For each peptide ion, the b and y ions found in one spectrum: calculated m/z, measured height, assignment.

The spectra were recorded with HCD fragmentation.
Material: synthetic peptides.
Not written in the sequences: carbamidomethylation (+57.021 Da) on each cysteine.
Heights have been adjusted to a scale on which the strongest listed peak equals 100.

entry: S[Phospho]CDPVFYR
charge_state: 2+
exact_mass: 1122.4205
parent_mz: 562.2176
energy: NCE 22
peak_mz  relative abundance  ion
175.119  6  y1
328.036  7  b2
338.182  16  y2
341.190  21  y5(2+)
398.703  3  y6(2+)
443.063  10  b3
485.251  22  y3
584.319  4  y4
639.184  2  b5
681.372  100  y5
786.253  2  b6
796.399  25  y6
956.429  1  y7

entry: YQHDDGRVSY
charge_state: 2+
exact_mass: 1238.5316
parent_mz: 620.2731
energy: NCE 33
peak_mz  relative abundance  ion
182.081  5  y1
269.113  4  y2
292.129  12  b2
429.188  9  b3
436.686  5  b7(2+)
474.712  100  y8(2+)
486.220  2  b8(2+)
529.736  22  b9(2+)
538.741  6  y9(2+)
544.215  3  b4
581.304  23  y5
659.242  2  b5
696.331  30  y6
811.358  54  y7
948.417  83  y8
1076.476  3  y9

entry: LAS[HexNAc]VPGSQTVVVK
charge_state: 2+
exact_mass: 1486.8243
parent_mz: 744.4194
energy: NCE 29
peak_mz  relative abundance  ion
147.113  1  y1
185.128  9  b2
246.181  1  y2
345.250  2  y3
457.769  31  y9(2+)
507.303  4  y10(2+)
545.366  2  y5
673.424  1  y6
760.456  2  y7
817.478  4  y8
914.531  100  y9
1013.599  3  y10

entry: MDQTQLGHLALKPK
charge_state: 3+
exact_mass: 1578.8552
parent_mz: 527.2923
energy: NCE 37
peak_mz  relative abundance  ion
147.113  13  y1
244.166  100  y2
247.075  17  b2
372.261  15  y3
375.133  4  b3
403.766  7  y7(2+)
432.277  5  y8(2+)
476.181  2  b4
485.345  6  y4
488.819  8  y9(2+)
552.848  4  y10(2+)
556.382  20  y5
603.372  13  y11(2+)
667.401  4  y12(2+)
669.466  14  y6
724.915  10  y13(2+)
806.525  7  y7
863.546  20  y8
976.630  12  y9
1104.689  4  y10

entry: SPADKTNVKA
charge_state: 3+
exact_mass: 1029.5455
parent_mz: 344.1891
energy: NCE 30
peak_mz  relative abundance  ion
185.092  23  b2
218.150  59  y2
317.218  15  y3
330.706  29  y6(2+)
388.219  53  y7(2+)
423.738  100  y8(2+)
431.261  21  y4
471.256  8  b9(2+)
472.264  12  y9(2+)
532.309  35  y5
660.404  18  y6
775.431  24  y7
846.468  11  y8

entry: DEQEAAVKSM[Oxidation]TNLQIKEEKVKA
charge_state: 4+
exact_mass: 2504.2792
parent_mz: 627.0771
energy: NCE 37
peak_mz  relative abundance  ion
218.150  100  y2
245.077  94  b2
317.218  20  y3
373.135  33  b3
416.250  10  y7(2+)
445.313  16  y4
472.792  5  y8(2+)
502.178  10  b4
536.822  4  y9(2+)
573.215  5  b5
574.356  12  y5
588.329  21  y15(3+)
593.364  6  y10(2+)
621.352  14  y16(3+)
645.031  9  y17(3+)
668.710  18  y18(3+)
700.909  5  y12(2+)
703.398  25  y6
711.724  7  y19(3+)
774.427  12  y13(2+)
817.943  22  y14(2+)
831.493  34  y7
881.990  19  y15(2+)
944.578  20  y8
1072.636  11  y9
1185.720  5  y10

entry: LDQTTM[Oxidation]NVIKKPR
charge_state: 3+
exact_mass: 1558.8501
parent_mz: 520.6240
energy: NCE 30
peak_mz  relative abundance  ion
175.119  13  y1
229.118  36  b2
272.172  14  y2
357.177  6  b3
400.267  13  y3
501.300  16  y8(2+)
528.362  14  y4
551.824  50  y9(2+)
602.348  83  y10(2+)
641.446  17  y5
666.377  74  y11(2+)
723.890  100  y12(2+)

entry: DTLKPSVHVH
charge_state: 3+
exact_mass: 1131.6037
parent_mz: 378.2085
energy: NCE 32
peak_mz  relative abundance  ion
156.077  100  y1
196.606  17  y3(2+)
217.082  14  b2
246.140  2  y4(2+)
255.145  29  y2
338.182  35  y6(2+)
392.204  30  y3
402.230  17  y7(2+)
458.261  1  b4
491.272  8  y4
555.314  2  b5
578.305  17  y5
642.346  4  b6
675.357  59  y6
741.414  2  b7
803.452  2  y7

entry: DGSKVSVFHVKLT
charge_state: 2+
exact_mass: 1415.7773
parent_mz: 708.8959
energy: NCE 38
peak_mz  relative abundance  ion
120.066  11  y1
173.056  29  b2
233.150  20  y2
260.088  19  b3
361.245  100  y3
388.183  29  b4
460.313  31  y4
479.243  91  b9(2+)
487.251  74  b5
528.777  13  b10(2+)
574.283  21  b6
592.825  16  b11(2+)
597.372  23  y5
649.367  10  b12(2+)
673.352  24  b7
744.440  11  y6
820.420  80  b8
930.541  21  y8
957.479  33  b9
1029.609  14  y9
1056.547  16  b10

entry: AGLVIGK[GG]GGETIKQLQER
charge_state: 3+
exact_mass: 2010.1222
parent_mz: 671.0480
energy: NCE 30
peak_mz  relative abundance  ion
175.119  4  y1
242.150  38  b3
304.162  2  y2
341.218  21  b4
401.233  2  y6(2+)
432.220  4  y3
454.302  2  b5
508.298  1  y8(2+)
545.304  5  y4
601.330  2  y10(2+)
629.841  18  y11(2+)
673.363  9  y5
750.910  17  y12(2+)
753.462  1  b7
779.421  100  y13(2+)
801.458  10  y6
835.963  86  y14(2+)
885.497  22  y15(2+)
914.542  3  y7
942.039  2  y16(2+)
1015.589  3  y8
1144.632  1  y9
1201.654  2  y10
1258.675  7  y11

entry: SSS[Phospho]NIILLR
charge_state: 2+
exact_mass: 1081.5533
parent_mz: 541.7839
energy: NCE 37
peak_mz  relative abundance  ion
175.071  9  b2
175.119  27  y1
288.203  17  y2
401.287  62  y3
456.113  1  b4
514.371  100  y4
569.197  1  b5
627.455  23  y5
741.498  15  y6
908.497  4  y7